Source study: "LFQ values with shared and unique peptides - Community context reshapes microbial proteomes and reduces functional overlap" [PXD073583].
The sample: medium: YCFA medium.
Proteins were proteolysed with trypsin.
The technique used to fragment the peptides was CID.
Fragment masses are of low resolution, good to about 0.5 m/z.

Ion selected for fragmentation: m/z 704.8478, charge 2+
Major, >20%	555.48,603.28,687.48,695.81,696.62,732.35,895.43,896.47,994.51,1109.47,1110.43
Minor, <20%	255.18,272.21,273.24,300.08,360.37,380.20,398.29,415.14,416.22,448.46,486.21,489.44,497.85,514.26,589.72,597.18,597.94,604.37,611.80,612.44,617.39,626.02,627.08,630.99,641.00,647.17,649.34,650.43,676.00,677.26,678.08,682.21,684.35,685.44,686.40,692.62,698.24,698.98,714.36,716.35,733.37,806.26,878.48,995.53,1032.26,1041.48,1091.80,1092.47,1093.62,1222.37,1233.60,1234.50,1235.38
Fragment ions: 696.62 [precursor-NH3++]; 895.43 [y7+]; 555.48 [y9++]; 1109.47 [y9+]; 695.81 [precursor-H2O++]; 994.51 [y8+]; 1110.43 [y9+ isotope]; 603.28 [y5+]; 896.47 [y7+ isotope]; 732.35 [y6+]; 497.85 [y8++]; 415.14 [b3+]; 272.21 [a2+]; 611.80 [y10++]; 486.21 [a4+]; 514.26 [b4+]; 300.08 [b2+]; 1234.50 [b10+]; 995.53 [y8+ isotope]; 733.37 [y6+ isotope]; 677.26 [b5+]; 604.37 [y5+ isotope]; 1092.47 [y9-NH3+]; 1235.38 [b10+ isotope]; 806.26 [b6+]; 416.22 [b3+ isotope]; 649.34 [a5+]; 1093.62 [y9-NH3+ isotope]; 714.36 [y6-H2O+]; 678.08 [b5+ isotope]
Possible identities: {"WLDVYENEGKR": "98%"}
Modifications: none | Calculated monoisotopic mass: 1407.6783 Da | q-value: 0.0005 | Neutral mass: 1407.681 Da | Residues the ladder does not order: N7-K10